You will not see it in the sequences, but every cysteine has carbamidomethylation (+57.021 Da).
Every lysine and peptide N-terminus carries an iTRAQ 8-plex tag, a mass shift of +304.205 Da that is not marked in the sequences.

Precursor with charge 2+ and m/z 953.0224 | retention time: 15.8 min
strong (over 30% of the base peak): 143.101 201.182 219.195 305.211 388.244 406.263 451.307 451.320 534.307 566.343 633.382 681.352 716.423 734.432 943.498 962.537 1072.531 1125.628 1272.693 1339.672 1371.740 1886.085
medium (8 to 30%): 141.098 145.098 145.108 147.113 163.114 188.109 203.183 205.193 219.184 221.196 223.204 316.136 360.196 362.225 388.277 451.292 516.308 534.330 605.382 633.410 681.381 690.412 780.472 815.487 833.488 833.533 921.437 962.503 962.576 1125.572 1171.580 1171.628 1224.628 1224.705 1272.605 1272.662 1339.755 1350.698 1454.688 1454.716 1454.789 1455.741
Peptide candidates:
* TQVTVEYVN(deam)DK - 0.99
Mods: deamidation on N9; Molecular formula: C70[13C]14H137N19[15N]2O28; Theoretical neutral mass: 1904.0352 Da; Mass error: -2.6 ppm; Explained intensity: 41%; Source protein: S-adenosylmethionine synthase (Ahy_A01g000520, A0A445EKE3); Position in protein: 172-182; Species: Arachis hypogaea; Observed mass: 1904.030 Da
Explained peaks: [(305.211, "tag ion"), (406.263, "b1"), (451.320, "y1"), (516.308, "b2-H2O"), (566.343, "y2"), (605.382, "a3"), (633.382, "b3"), (681.381, "y3"), (716.423, "b4-H2O"), (734.432, "b4"), (815.487, "b5-H2O"), (833.488, "b5"), (943.498, "y5"), (962.537, "b6"), (1072.531, "y6"), (1125.628, "b7"), (1171.628, "y7"), (1272.662, "y8"), (1371.740, "y9"), (1454.716, "b10")]

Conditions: Species: Arachis hypogaea. Digest: trypsin. Spectra were acquired on TripleTOF 5600.